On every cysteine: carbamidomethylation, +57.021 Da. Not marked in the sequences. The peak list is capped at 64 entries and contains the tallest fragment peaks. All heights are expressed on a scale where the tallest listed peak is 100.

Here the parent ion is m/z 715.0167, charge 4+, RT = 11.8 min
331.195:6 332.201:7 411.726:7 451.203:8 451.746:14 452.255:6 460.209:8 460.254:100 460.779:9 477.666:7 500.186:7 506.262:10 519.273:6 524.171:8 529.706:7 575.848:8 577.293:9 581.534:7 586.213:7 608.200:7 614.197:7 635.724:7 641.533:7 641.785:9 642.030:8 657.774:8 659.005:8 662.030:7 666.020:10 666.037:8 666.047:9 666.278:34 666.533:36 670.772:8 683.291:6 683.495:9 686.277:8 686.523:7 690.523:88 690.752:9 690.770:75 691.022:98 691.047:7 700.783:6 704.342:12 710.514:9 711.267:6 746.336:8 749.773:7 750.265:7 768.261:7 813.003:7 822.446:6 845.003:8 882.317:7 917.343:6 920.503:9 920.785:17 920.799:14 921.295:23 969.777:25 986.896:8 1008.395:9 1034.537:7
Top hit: DRPHAS(ph)GT(ph)DGDES(ph)EEDPPEHKPSK
Certainty: 85%
Runners-up: none
Modified residues: phosphorylation on S6, phosphorylation on T8 and phosphorylation on S13 | Chemical formula: C106H164N33O54P3 | Explained intensity: 54% | Bond coverage: 4 of 23 | From protein: Trimethylguanosine synthase (TGS1, Q96RS0) | Position in protein: 400-423 | Residues whose order the peaks leave open: D1-E15, P18-K21, P22-K24
Identified fragments: 331.20 -> y3; 411.73 -> y7++; 451.75 -> y8-NH3++; 460.25 -> y8++; 500.19 -> b9-H3PO4++; 586.21 -> b11-H3PO4++; 690.52 -> precursor-H3PO4++++; 690.77 -> precursor-H3PO4++++ isotope; 691.02 -> precursor-H3PO4++++ 2nd isotope; 710.51 -> precursor-H2O++++; 822.45 -> y7; 920.79 -> b16-H3PO4++; 921.30 -> b16-H3PO4++ isotope; 969.78 -> b16++; 1008.40 -> y18-H3PO4++; 1034.54 -> y9

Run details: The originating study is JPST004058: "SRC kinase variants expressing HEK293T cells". Sample: Homo sapiens. Experimental condition: strain: HEK293T; material: cell lysate; extract: TiO2 phosphopeptide enrichment. Digested with trypsin.